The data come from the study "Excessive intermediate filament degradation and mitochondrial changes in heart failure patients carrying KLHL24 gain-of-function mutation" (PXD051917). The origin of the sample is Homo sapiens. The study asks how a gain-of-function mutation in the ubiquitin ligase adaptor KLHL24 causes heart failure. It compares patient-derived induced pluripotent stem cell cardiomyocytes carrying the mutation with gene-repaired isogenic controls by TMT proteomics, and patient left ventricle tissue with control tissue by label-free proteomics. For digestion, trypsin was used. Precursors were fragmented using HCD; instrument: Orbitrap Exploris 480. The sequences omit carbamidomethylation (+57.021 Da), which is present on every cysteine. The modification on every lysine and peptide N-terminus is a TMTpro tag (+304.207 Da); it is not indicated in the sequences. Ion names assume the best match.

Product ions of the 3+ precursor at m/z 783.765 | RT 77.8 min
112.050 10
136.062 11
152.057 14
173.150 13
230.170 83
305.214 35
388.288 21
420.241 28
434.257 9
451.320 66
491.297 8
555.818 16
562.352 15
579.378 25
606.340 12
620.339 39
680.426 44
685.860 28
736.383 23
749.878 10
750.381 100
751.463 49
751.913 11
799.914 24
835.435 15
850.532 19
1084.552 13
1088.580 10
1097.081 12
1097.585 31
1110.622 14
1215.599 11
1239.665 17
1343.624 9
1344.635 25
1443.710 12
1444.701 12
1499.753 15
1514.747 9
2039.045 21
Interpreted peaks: y1 +K = 451.320 | y2 +Q = 579.378 | y3 +T = 680.426 | y4 +A = 751.463 | y5 +V = 850.532 | b1 +D = 420.241 | b3 2+ +KE = 491.297 | b4 +E = 1110.622 | b4 2+ = 555.818 | b5 +E = 1239.665 | b5 2+ = 620.339 | b6 2+ +M = 685.860 | b7 +E = 1499.753 | b7 2+ = 750.381 | b8 2+ +V = 799.914 | b9 2+ +A = 835.435 | y2-NH3 = 562.352 | cleaved tag = 305.214
Potential peptides:
- DKEEEMEVATQK | 99%
PTMs: only the fixed ones | Calculated monoisotopic mass: 2348.2715 Da | Explained intensity: 59% | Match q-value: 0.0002 | Protein match: Serine/threonine-protein kinase MRCK beta (CDC42BPB, Q9Y5S2) | Organism: Homo sapiens | Residues the ladder does not order: K2-E3